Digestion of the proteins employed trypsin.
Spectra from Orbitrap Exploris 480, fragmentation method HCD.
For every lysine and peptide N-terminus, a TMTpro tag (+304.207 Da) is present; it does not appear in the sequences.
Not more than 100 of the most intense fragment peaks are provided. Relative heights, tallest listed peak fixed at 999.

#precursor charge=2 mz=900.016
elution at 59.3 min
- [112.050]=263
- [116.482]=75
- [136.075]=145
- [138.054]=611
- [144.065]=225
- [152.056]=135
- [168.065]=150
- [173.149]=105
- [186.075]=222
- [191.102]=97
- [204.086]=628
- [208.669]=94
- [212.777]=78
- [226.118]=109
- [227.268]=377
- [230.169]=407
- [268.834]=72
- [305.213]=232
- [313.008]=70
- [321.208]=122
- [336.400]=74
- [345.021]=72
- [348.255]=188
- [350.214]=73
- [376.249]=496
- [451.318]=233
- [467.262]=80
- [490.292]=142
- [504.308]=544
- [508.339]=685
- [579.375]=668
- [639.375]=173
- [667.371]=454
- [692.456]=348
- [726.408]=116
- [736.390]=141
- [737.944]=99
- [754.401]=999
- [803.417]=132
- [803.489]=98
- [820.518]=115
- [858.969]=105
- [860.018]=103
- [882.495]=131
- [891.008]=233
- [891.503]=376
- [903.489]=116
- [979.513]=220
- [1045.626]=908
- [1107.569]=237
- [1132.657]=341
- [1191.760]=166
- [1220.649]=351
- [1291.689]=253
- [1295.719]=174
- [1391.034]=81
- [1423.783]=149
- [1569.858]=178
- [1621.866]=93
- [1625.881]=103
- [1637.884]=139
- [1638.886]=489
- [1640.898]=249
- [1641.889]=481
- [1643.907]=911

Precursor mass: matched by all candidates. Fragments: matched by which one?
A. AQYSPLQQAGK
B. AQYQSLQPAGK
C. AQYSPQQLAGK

C fits best.

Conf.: almost certain
Interpreted peaks: 754.401: b4, 1045.626: y7, 508.339: y2, 579.375: y3, 504.308: b2, 376.249: b1, 667.371: b3, 891.503: precursor-17^2+, 1220.649: b8, 692.456: y4, 1132.657: y8, 1291.689: b9, 1107.569: b7, 891.008: precursor-18^2+, 451.318: y1, 305.213: tag ion, 979.513: b6, 348.255: a1, 1295.719: y9, 639.375: a3, 1423.783: y10, 136.075: immonium Y, 736.390: b4-18, 726.408: a4, 820.518: y5, 226.118: int(PQ), 803.489: y5-17, 467.262: int(PQQL)